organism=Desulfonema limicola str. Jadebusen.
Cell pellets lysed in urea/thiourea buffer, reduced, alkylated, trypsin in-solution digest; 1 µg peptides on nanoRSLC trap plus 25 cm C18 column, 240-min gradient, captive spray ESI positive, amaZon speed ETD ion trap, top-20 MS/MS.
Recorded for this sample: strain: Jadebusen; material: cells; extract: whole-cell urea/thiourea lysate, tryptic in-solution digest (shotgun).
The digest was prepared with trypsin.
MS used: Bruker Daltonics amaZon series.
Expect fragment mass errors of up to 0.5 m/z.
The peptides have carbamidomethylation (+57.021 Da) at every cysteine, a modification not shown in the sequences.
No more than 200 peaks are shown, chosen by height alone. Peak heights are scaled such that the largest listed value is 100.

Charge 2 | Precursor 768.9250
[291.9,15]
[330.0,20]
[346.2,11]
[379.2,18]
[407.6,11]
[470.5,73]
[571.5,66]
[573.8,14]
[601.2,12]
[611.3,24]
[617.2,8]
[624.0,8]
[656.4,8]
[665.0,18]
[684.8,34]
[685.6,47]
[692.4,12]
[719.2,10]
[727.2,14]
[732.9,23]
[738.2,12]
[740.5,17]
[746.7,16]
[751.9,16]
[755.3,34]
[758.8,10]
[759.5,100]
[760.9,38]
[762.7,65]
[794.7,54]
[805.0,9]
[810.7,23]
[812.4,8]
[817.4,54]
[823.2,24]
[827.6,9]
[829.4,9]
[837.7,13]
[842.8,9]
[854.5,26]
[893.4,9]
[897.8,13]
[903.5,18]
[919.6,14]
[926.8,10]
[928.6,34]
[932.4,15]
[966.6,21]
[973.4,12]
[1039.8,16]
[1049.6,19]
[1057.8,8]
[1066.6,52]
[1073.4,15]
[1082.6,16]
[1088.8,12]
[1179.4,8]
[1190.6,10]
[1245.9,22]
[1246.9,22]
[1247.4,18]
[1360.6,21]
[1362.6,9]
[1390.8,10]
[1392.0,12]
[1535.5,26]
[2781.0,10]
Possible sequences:
#1 YQGMMELLTPIIK: 99%
Formula: C70H117N15O19S2; Theoretical neutral mass: 1535.8092 Da; Error: +17.1 ppm; Bond coverage: 8 of 12; Source protein: 3-methylmercaptopropionyl-CoA dehydrogenase (acdA3, A0A975BA48); Location: 388-400; Protein's organism: Desulfonema limicola; Observed mass: 1535.835 Da
Fragment assignments:
470.5 y4
571.5 y5
611.3 b5
684.8 y6
740.5 b6
759.5 precursor-H2O++
760.9 precursor-NH3++
926.8 y8
966.6 b8
1039.8 y9-H2O
1049.6 b9-H2O
1057.8 y9
1245.9 y11
1246.9 y11 13C
1390.8 b12